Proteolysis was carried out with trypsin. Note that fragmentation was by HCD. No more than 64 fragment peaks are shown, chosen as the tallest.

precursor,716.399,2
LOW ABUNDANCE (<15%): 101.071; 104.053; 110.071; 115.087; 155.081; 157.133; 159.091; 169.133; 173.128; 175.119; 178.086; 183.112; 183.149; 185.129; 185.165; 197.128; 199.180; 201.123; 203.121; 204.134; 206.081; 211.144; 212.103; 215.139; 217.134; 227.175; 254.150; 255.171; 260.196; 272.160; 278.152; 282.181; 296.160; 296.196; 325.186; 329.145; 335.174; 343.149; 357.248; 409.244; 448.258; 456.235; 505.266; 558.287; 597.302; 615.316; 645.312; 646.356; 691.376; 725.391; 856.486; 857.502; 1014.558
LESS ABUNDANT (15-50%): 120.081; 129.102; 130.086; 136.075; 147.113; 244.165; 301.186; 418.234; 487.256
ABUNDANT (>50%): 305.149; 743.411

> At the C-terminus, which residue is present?
The residue is lysine (K).

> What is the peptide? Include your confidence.
1. [Acetyl]-YVISAIPPTLGMK	99%

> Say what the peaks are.
147.113 [y_1], 278.152 [y_2], 335.174 [y_3], 448.258 [y_4], 646.356 [y_6], 743.411 [y_7], 856.486 [y_8], 1014.558 [y_10], 206.081 [b_1], 305.149 [b_2], 418.234 [b_3], 505.266 [b_4], 129.102 [y_1-H2O], 130.086 [y_1-NH3], 487.256 [b_4-H2O], 558.287 [b_5-H2O], 178.086 [a_1], 157.133 [int. AI-CO], 173.128 [int. IS-CO], 183.112 [int. IS-H2O], 183.149 [int. IP-CO], 185.129 [int. AI], 197.128 [int. TL-H2O], 201.123 [int. IS], 211.144 [int. IP], 215.139 [int. TL], 254.150 [int. ISA-H2O], 272.160 [int. ISA], 282.181 [int. AIP], 296.160 [int. PPT], 409.244 [int. IPPT], 597.302 [int. PPTLGM], 104.053 [immonium M], 136.075 [immonium Y]